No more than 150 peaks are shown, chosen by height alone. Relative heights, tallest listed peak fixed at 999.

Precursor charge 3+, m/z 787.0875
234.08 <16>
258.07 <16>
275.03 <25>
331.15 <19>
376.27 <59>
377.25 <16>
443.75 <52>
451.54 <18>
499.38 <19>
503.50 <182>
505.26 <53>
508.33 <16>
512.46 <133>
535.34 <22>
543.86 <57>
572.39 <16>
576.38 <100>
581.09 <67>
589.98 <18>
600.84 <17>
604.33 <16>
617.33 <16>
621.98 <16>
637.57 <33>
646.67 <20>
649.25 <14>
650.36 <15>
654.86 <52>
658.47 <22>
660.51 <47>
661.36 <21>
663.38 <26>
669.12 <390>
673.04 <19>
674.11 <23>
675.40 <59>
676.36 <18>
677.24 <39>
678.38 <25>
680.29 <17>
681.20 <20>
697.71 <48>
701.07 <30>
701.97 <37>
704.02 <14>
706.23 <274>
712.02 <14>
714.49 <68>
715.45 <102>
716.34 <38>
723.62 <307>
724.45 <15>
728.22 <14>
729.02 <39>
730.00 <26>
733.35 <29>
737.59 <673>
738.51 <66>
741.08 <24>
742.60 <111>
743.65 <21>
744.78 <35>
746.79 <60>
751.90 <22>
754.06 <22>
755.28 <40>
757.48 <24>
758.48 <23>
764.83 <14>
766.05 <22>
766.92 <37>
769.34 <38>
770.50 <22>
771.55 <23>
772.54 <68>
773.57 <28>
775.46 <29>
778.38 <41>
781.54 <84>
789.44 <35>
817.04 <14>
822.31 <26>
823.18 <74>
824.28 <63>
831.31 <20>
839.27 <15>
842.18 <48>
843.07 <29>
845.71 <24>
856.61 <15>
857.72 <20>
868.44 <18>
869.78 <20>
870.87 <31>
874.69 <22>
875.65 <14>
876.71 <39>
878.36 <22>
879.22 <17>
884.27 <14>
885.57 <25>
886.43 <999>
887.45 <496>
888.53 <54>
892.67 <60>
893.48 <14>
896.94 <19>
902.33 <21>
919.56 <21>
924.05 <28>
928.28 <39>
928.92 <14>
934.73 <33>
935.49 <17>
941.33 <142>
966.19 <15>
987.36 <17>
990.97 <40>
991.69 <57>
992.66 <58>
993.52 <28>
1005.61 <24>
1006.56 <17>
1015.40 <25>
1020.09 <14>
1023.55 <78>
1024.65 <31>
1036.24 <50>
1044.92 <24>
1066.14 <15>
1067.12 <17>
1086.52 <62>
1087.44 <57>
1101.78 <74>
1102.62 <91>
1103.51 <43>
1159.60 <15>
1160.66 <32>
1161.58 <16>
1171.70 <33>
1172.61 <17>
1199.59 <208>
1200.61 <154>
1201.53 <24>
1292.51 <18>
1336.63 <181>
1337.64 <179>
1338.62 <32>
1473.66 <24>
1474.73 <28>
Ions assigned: y1 at 376.27, y2 at 505.26, y3 at 576.38, y4 at 675.40, y5 at 789.44, y6 at 886.43, y7 at 1023.55, y7(2+) at 512.46, y8 at 1160.66, b5 at 677.24, b7 at 831.31, b8 at 902.33, b9 at 1015.40, b10 at 1086.52, b10(2+) at 543.86, b11 at 1199.59, b12 at 1336.63, b12(2+) at 669.12, b13 at 1473.66, b13(2+) at 737.59, y1+i at 377.25, y4+i at 676.36, y6+i at 887.45, y7+i at 1024.65, y8+i at 1161.58, b11+i at 1200.61, b12+i at 1337.64
Sequence: RDQNYPGAIAIHHPNVAEK[TMT6plex] - 99%
Mods: a TMT 6/10/11-plex tag on K19 | Monoisotopic mass: 2358.2396 Da | Intensity explained: 47% | Bond coverage: 13 of 18 | From protein: Protease 1 (P15636) | Organism: Achromobacter lyticus | Neutral mass: 2358.241 Da | Stretches of unproven order: R1-Y5, P6-G7

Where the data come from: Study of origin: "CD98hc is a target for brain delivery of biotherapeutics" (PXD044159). Organism(s): Homo sapiens. The digestion used trypsin. Tandem mass spectra were obtained on Orbitrap Fusion by means of CID fragmentation. Low-resolution MS/MS; allow 0.5 m/z on fragment masses.